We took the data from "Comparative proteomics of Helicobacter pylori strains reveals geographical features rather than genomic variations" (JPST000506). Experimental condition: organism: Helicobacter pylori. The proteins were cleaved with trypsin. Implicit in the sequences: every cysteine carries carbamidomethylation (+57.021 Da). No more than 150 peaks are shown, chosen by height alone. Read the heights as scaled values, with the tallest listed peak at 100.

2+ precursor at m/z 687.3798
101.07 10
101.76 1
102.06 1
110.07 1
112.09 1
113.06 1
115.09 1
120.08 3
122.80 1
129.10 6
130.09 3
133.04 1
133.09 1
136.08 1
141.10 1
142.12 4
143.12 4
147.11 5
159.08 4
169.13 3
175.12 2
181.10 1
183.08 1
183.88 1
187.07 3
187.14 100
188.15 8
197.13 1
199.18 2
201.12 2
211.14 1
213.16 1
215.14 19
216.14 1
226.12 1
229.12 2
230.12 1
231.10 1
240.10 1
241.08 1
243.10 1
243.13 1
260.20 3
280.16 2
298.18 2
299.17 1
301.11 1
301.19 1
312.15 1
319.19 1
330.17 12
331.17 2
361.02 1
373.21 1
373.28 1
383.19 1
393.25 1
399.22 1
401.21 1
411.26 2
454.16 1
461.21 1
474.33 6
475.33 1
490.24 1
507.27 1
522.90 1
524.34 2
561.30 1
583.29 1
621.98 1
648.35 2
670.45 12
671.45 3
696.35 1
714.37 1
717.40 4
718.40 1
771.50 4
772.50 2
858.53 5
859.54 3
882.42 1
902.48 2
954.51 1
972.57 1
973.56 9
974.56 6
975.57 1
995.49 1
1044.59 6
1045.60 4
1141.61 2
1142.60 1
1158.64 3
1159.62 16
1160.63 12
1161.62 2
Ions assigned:
  187.14 a2
  215.14 b2
  1159.62 y11
  670.45 y6
  330.17 b3
  1160.63 y11 isotope
  973.56 y9
  188.15 a2 isotope
  1044.59 y10
  129.10 y1-H2O
  974.56 y9 isotope
  474.33 y4
  858.53 y8
  147.11 y1
  159.08 internal DA-CO
  771.50 y7
  1045.60 y10 isotope
  187.07 internal DA
  671.45 y6 isotope
  859.54 y8 isotope
  260.20 y2
  130.09 y1-NH3
  411.26 internal PVTL
  1161.62 y11 2nd isotope
  298.18 internal TPV
  229.12 internal ID
  772.50 y7 isotope
  280.16 internal TPV-H2O
  331.17 b3 isotope
  201.12 internal VT
  1141.61 y11-H2O
  524.34 internal PVTLL
  197.13 b2-H2O
  1142.60 y11-NH3
  216.14 b2 isotope
  312.15 b3-H2O
  373.28 y3
  475.33 y4 isotope
  882.42 b9-H2O
  401.21 b4
  373.21 a4
  975.57 y9 2nd isotope
  383.19 b4-H2O
  399.22 internal TPVT
Match: TIDAN(deam)STPVTLLK, 99%
Modifications: deamidation on N5; Monoisotopic mass: 1372.7450 Da; Precursor mass error: +0.1 ppm; Backbone bonds with an ion: 10 of 12; Protein match: Large ribosomal subunit protein uL3 (rplC, P56031); Location: 13-25; Species: Helicobacter pylori; Observed mass: 1372.745 Da; Residues the ladder does not order: T1-I2, P8-V9